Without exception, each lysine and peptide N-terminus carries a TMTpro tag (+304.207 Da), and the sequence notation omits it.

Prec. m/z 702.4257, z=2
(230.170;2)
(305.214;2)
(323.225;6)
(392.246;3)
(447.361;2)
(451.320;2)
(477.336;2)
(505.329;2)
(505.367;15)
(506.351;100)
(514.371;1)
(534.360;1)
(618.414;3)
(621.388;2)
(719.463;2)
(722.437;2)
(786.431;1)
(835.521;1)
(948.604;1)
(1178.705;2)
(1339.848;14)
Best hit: SILTSM(ox)K [90%]
Precursor mass error: +1.3 ppm
Backbone bonds with an ion: 5 of 6
Protein: Tryptophan--tRNA ligase, mitochondrial (Wars2, Q9CYK1)
Neutral mass: 1402.837 Da
Explained peaks: 305.21 tag ion | 392.25 b_1 | 451.32 y_1 | 477.34 a_2 | 505.33 b_2 | 534.36 y_2-CH4SO | 618.41 b_3 | 621.39 y_3-CH4SO | 719.46 b_4 | 722.44 y_4-CH4SO | 786.43 y_4 | 835.52 y_5-CH4SO | 948.60 y_6-CH4SO

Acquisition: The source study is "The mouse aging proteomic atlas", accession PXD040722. Sampled organism(s): Mus musculus. Conditions of this sample: strain: C57BL/6J; genotype: wild type; mixed in run: ages 6, 15, 24 and 30 months. Digestion protease: trypsin. Note that the instrument was Orbitrap Fusion Lumos.